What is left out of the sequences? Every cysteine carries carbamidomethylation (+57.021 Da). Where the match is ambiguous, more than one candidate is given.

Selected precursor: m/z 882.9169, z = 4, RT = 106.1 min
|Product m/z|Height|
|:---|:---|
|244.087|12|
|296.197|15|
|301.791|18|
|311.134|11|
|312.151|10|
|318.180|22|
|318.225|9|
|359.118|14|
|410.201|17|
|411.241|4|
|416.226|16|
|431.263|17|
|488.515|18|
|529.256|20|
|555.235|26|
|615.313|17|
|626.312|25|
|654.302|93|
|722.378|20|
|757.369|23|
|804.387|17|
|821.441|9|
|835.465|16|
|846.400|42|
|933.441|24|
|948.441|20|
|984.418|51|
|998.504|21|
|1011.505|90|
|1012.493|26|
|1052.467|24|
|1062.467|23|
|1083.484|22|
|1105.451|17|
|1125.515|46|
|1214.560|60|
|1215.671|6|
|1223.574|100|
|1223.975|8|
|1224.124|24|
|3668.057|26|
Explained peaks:
244.087  b2+
296.197  internal-PVV
312.151  internal-DPV
318.180  y3+
359.118  b3+
431.263  y4+
555.235  b5+
615.313  internal-PVFGVD
626.312  a6+
654.302  b6+
722.378  y6+
835.465  y7+
984.418  b10+
1083.484  b11+
1125.515  y18++
1214.560  y20-H2O++
1223.574  y20++
Assignment: DQDPVVGSGEVPVFGVDM(+15.99)WEHAYYLQYLNGK (strong)
Mass error: +1.2 ppm
Cleavages seen: 11 of 30
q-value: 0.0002
From protein: Superoxide dismutase (SMACR_03915, A0A8S9A464)
Residues: 182-212
Protein's organism: Sordaria macrospora

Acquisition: Sample origin: Sordaria macrospora. Recorded for this sample: strain: R19027 (wild type); genotype: wild type; genome: PRJNA391581; material: mycelium; time: 7 days; medium: BMM liquid medium; method: trypsin digestion, pH 8. Cleavage enzyme: trypsin.